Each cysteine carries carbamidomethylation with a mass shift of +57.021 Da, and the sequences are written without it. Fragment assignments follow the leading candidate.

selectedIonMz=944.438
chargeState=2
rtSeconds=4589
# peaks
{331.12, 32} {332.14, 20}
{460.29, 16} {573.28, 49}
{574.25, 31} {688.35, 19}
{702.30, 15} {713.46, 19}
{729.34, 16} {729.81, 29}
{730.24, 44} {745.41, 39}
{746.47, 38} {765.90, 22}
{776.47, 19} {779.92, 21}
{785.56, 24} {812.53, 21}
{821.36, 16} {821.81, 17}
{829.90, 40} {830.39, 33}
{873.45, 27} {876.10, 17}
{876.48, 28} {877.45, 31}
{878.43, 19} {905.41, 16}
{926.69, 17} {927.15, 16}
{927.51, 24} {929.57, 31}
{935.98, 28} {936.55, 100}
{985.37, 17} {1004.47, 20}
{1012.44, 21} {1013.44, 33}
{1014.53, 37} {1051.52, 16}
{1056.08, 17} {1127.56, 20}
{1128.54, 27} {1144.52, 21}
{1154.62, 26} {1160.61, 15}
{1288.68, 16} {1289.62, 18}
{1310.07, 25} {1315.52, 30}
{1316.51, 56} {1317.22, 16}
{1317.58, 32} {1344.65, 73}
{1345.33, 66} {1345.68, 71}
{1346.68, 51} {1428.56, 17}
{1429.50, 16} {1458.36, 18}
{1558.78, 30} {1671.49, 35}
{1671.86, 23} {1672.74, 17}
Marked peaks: y3 = 331.12, y4 = 460.29, y5 = 573.28, y6 = 688.35, y13++ = 729.81, y7 = 745.41, y8 = 876.48, b9 = 1012.44, y9 = 1013.44, y10 = 1127.56, b12 = 1315.52, y12 = 1344.65, b13 = 1428.56, b13 13C = 1429.50
Suggested sequence: VMAEIGCNHMGDLEIAK
P(correct): 0.99
Alternatives: none
Cleavages seen: 10 of 16
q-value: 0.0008
Taxon: Prymnesium parvum

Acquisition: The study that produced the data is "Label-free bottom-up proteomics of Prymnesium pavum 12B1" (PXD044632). Sample from Prymnesium parvum. Recorded for this sample: strain: 12B1; material: lyophilized cell pellet; extract: tryptic peptides (urea/SDS lysate). The protease used was trypsin. Instrument = Orbitrap Fusion; fragmentation = CID. Expect fragment mass errors of up to 0.5 m/z.